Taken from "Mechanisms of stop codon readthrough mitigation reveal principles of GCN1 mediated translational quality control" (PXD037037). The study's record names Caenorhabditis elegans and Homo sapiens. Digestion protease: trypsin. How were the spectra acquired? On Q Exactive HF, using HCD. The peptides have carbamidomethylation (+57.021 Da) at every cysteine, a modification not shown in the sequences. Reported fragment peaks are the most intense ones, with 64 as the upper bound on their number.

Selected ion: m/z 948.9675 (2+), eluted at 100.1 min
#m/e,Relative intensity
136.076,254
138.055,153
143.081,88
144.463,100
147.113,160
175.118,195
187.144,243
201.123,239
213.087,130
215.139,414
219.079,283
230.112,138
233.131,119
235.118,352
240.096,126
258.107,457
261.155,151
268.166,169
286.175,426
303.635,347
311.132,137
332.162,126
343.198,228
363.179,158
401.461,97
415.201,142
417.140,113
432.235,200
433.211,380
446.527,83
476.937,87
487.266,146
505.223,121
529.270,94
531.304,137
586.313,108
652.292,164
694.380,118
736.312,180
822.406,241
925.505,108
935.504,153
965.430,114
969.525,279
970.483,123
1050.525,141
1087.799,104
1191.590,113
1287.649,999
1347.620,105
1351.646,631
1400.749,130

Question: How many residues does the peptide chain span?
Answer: 16 residues.

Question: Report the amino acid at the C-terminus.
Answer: R, that is, arginine.

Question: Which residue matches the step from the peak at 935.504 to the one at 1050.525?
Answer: The gap comes to 115.021. The residue that fits is aspartate (D), residue mass 115.027.

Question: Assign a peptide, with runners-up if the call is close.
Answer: TLAM(+15.99)LPGM(+15.99)DLQYVAWR
Chance of being right: 99%
Also possible: none in contention

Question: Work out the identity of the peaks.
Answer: [(136.08, "imm. Y"), (175.12, "y1"), (187.14, "a2"), (215.14, "b2"), (268.17, "b3-H2O"), (286.18, "b3"), (332.16, "int(LAM(+15.99))"), (415.20, "b4-H2O"), (432.24, "y3"), (433.21, "b4"), (531.30, "y4"), (935.50, "y7"), (1050.53, "y8"), (1287.65, "y11-CH4SO"), (1351.65, "y11")]

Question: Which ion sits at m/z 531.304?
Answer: m/z: 531.304 | Ion: y4 | Description: the last 4 residues (VAWR), charge 1+

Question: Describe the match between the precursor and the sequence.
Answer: Against the calculated m/z of 948.9710, the error is -3.7 ppm.

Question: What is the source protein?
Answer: Protein O-linked-mannose beta-1,4-N-acetylglucosaminyltransferase 2 (POMGNT2, Q8NAT1, Homo sapiens), residues 379 to 394.

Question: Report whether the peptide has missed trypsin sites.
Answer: Count: 0.